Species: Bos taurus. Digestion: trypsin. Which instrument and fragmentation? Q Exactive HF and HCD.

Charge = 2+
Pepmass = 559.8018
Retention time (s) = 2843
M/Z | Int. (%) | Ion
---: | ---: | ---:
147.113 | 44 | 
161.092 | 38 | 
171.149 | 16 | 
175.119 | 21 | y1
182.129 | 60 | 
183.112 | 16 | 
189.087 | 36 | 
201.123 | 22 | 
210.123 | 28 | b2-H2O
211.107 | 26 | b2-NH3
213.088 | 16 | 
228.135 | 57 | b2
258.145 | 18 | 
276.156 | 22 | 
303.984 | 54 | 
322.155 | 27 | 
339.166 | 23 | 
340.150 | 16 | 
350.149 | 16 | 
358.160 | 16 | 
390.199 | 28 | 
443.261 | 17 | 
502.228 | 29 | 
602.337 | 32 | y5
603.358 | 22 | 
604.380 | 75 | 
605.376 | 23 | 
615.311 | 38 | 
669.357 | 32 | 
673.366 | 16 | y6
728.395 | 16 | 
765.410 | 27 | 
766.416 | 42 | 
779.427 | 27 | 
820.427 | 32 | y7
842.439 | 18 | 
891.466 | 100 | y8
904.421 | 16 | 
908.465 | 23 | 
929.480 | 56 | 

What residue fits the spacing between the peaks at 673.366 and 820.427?
It works out to 147.061, which fits phenylalanine (F) (residue mass 147.068).

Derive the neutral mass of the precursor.
By the relation M = (m/z − 1.00728) × 2, M is 1117.589 Da.

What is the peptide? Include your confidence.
{"VQAFAEQLGR": "confident"}

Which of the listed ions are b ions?
b2.